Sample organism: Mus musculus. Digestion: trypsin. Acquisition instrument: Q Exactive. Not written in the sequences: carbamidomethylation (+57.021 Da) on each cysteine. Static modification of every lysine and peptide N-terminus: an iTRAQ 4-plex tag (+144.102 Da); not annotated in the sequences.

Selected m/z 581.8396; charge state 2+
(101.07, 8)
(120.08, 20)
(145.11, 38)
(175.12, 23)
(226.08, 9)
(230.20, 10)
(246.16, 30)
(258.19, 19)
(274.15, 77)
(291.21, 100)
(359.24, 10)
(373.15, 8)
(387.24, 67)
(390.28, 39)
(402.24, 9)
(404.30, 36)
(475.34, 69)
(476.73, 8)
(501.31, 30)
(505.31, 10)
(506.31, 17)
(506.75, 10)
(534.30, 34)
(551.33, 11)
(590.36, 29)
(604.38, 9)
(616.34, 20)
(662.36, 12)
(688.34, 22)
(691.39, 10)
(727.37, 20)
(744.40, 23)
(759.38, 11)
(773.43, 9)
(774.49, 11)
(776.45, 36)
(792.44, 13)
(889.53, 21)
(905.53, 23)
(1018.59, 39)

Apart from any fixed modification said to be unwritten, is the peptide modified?
No modification to report.

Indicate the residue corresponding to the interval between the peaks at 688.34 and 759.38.
The residue mass of alanine (A) is 71.04, which matches the gap of 71.04.

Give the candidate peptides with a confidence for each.
EIWDALK
Match confidence: 99%

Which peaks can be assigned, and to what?
291.21 [y1]; 404.30 [y2]; 475.34 [y3]; 590.36 [y4]; 776.45 [y5]; 889.53 [y6]; 274.15 [b1]; 387.24 [b2]; 688.34 [b4]; 759.38 [b5]; 246.16 [a1]; 359.24 [a2]; 373.15 [WDA internal]; 145.11 [tag ion]

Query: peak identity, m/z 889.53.
m/z 889.53, ion y6, the last 6 residues (IWDALK), charge 1+.

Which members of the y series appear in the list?
y1, y2, y3, y4, y5 and y6.

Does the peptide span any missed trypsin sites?
Missed sites: 0.

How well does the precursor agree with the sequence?
The computed m/z is 581.8391; the error is therefore +0.8 ppm.